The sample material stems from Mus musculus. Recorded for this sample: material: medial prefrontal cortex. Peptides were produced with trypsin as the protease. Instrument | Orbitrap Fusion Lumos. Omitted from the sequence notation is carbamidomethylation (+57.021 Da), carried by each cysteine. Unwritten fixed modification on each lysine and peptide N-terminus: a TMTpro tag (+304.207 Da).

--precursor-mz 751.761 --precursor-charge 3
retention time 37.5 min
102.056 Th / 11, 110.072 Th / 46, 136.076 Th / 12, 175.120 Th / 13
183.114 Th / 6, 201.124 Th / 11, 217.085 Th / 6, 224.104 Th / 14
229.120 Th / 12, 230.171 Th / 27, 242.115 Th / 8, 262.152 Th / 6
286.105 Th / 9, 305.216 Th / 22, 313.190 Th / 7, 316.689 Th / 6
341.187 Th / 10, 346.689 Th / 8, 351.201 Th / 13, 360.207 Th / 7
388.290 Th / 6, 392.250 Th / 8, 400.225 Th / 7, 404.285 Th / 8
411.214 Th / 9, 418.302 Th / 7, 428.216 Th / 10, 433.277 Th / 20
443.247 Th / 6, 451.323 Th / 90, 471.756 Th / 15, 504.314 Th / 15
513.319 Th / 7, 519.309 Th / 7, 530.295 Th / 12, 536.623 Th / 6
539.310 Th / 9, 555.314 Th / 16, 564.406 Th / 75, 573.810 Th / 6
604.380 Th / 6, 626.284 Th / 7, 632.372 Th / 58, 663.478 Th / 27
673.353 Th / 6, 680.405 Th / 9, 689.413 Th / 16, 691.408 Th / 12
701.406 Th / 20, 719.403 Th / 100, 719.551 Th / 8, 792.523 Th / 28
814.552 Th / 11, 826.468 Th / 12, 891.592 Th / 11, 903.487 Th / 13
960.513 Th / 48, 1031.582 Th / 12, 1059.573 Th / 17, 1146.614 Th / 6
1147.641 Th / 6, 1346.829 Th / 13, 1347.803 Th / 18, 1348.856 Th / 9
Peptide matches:
1. QAQSPSGVSSEVEVLK (very high)
Modified residues: only the fixed ones
Calculated monoisotopic mass: 2252.2509 Da
Matched intensity: 60%
Backbone bonds with an ion: 13 of 15
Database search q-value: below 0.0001
Measured neutral mass: 2252.261 Da
Labelled peaks:
mz,ion
719.40,b4
451.32,y1
564.41,y2
632.37,b3
960.51,b7
792.52,y4
663.48,y3
305.22,intact tag
433.28,b1
1059.57,b8
504.31,b2
224.10,internal-PSG-H2O
903.49,b6
1031.58,a8
229.12,internal-EV
691.41,a4
201.12,internal-EV-CO
102.06,immonium E
891.59,y5
428.22,internal-PSGVS
341.19,internal-PSGV
242.12,internal-PSG
1146.61,b9
217.09,internal-SE
604.38,a3